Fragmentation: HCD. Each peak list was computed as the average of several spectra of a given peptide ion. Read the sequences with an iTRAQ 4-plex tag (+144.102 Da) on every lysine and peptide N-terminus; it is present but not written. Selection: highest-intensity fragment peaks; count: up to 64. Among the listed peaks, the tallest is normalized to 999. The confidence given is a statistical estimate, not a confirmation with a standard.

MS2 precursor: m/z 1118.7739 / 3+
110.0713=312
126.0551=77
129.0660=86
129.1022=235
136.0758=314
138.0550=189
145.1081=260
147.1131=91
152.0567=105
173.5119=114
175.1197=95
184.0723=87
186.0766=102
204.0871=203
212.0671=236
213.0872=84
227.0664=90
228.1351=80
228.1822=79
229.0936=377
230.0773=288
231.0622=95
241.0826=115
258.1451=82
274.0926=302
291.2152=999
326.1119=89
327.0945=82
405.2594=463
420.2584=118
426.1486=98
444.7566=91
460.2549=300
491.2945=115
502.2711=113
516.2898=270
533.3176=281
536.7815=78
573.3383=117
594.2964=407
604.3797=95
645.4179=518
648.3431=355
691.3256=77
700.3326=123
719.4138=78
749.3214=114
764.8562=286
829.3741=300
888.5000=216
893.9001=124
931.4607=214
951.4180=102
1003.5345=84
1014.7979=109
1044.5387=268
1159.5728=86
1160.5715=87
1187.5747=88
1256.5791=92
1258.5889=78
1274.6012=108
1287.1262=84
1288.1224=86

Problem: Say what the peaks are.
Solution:
cleaved tag	145.11
int(DD)	231.06
y1	291.22
y2	405.26
b5^2	444.76
b6^2	502.27
y3-NH3	516.29
y3	533.32
b7-H3PO4^2	536.78
b8-H3PO4^2	594.30
b3	645.42
y4	648.34
b10-H3PO4^2	749.32
b5	888.50
y7-H3PO4	931.46
b6	1003.53
y8-H3PO4	1044.54
y9-H3PO4	1159.57
y9-H3PO4 isotope	1160.57
b8-H3PO4	1187.57
y10-H3PO4	1274.60

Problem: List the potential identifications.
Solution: KIDQDDS(+79.97)DET(+79.97)EEEDDLS(+79.97)DVDQNK
Conf.: 0.99

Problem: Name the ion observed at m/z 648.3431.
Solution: The signal at m/z 648.3431 corresponds to y4, namely the last 4 residues (DQNK), charge 1+.

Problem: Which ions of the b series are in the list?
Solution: b3, b5 and b6.

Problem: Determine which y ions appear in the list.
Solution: y1, y2, y3 and y4.